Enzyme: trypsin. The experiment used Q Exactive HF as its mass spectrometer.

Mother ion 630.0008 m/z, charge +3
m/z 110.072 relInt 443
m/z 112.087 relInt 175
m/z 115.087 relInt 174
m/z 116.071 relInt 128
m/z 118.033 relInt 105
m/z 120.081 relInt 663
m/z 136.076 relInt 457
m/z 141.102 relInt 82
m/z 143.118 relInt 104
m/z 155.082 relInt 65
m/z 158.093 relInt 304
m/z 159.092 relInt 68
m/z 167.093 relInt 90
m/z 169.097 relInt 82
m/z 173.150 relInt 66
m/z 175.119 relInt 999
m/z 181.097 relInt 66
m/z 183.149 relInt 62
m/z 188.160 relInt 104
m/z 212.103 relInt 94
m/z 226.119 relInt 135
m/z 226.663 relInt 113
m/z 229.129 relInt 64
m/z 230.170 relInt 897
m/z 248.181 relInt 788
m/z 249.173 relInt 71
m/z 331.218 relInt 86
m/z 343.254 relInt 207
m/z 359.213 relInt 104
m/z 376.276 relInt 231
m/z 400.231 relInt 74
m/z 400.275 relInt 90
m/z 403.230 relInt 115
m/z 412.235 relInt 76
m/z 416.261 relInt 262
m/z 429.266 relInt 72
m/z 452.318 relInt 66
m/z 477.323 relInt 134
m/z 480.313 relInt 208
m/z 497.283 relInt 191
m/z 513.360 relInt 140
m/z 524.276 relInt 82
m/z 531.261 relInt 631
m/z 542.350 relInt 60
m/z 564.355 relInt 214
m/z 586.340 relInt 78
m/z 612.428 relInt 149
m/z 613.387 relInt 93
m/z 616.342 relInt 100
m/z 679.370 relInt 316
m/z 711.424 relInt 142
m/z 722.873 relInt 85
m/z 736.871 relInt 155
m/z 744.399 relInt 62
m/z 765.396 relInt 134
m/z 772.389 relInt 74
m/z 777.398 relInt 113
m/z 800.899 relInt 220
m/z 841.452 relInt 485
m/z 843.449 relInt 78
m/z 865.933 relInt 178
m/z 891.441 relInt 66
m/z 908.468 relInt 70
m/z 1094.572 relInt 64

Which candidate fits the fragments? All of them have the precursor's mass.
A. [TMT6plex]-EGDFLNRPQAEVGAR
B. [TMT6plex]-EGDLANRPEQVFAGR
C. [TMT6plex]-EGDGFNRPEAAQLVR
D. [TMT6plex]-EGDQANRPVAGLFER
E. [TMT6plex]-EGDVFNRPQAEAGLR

E, [TMT6plex]-EGDVFNRPQAEAGLR.

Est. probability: 0.99
Labelled peaks: 112.087: imm R-NH3; 120.081: imm F; 158.093: y1-NH3; 175.119: y1; 226.119: internal PQ; 230.170: intact tag; 331.218: a1; 359.213: b1; 416.261: y4; 524.276: b7++; 531.261: b3; 616.342: y6; 679.370: y12++; 736.871: b11++; 744.399: y7; 765.396: y14++; 772.389: b12++; 777.398: b5; 800.899: b13++; 841.452: y8; 891.441: b6; 1094.572: y10-NH3